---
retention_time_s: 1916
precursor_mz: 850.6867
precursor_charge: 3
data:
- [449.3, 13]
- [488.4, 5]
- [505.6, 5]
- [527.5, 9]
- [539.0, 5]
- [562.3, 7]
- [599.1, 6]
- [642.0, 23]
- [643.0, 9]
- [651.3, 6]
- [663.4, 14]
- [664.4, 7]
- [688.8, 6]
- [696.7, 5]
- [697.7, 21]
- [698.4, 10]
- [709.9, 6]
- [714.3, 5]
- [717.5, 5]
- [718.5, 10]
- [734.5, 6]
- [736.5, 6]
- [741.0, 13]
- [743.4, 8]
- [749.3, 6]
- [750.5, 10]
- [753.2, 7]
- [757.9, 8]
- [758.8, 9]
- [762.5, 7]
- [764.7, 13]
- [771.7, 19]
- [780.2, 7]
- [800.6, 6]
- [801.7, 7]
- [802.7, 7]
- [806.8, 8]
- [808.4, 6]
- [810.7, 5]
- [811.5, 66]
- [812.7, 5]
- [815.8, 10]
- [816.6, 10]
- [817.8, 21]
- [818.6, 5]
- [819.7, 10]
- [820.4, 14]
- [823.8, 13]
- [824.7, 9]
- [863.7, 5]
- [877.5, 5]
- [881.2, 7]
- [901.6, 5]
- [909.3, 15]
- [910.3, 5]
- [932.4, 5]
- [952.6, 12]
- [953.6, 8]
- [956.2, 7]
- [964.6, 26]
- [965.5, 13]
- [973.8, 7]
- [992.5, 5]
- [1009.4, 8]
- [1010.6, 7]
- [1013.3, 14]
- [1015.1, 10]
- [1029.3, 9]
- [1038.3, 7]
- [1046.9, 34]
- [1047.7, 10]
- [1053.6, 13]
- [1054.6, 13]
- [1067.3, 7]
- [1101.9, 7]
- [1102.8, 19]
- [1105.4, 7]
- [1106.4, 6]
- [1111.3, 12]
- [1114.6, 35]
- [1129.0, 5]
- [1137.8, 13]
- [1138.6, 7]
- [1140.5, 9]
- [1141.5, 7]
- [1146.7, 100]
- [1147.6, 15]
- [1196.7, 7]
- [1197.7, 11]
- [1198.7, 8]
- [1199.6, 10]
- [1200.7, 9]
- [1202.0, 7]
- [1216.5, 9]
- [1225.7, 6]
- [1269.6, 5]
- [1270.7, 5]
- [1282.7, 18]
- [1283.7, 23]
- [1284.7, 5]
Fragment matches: 449.3: y4; 527.5: y10(2+); 562.3: y5; 642.0: y13(2+); 663.4: y6; 664.4: y6 isotope; 734.5: b6; 750.5: y7; 771.7: y15(2+); 909.3: y17(2+); 952.6: y9; 953.6: y9 isotope; 1009.4: b8; 1053.6: y10; 1102.8: y20(2+); 1140.5: b9; 1141.5: b9 isotope; 1225.7: y12; 1282.7: y13
Proposed sequence: M(ox)QAQMQM(ox)QMQGGDTDSSTLGHHV
Assignment confidence: about even, 55%
Other candidates: M(ox)QAQM(ox)QMQMQGGDTDSSTLGHHV, less likely, 35%
From protein: Septin-2 (Septin2, Q91Y81)
Residues: 339-361
Protein's organism: Rattus norvegicus
Observed mass: 2549.038 Da

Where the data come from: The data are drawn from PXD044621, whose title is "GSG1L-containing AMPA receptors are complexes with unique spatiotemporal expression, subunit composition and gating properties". Sample from Rattus norvegicus. Conditions of this sample: material: brain membranes; extract: affinity purified protein complexes, in-gel tryptic digest. Digestion was done with trypsin. Data were collected on LTQ Orbitrap Elite. Fragment masses are of low resolution, good to about 0.5 m/z.